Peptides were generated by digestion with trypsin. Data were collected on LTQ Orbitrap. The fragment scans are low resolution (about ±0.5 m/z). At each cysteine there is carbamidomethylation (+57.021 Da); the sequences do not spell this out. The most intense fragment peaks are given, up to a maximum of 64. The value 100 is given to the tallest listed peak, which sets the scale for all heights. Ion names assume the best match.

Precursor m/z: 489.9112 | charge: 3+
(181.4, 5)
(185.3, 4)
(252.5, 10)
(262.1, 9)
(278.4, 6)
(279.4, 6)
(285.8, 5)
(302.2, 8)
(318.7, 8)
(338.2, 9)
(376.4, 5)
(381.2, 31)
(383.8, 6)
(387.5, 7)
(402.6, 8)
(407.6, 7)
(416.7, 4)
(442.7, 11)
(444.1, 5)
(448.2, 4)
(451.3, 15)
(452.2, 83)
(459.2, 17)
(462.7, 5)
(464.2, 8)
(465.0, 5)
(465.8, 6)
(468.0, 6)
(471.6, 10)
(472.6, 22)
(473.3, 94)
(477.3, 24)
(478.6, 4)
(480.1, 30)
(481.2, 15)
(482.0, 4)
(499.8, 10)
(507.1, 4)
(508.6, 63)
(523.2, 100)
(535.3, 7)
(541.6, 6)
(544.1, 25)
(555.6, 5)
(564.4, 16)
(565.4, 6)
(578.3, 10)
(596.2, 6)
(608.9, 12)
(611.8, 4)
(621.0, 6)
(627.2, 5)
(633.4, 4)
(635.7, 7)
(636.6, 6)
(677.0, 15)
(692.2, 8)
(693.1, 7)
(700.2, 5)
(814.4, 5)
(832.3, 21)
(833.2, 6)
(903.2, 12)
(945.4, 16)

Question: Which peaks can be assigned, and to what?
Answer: y5 (523.2), b8^2 (473.3), y4 (452.2), b9^2 (508.6), y3 (381.2), b10^2 (544.1), b7 (832.3), b8 (945.4), b11^2 (608.9), b9-H2O^2 (499.8), y5^2 (262.1), y6^2 (318.7), b7 M+1 (833.2), b7^2 (416.7)

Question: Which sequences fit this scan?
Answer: SSHYDELLAAEAR[+6.0201]
Confidence in the match: near certain
Other candidates: none close

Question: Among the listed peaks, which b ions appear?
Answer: b7, b8, b9, b10 and b11.

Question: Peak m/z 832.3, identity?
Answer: For m/z 832.3, the assignment is b7: the first 7 residues (SSHYDEL), charge 1+.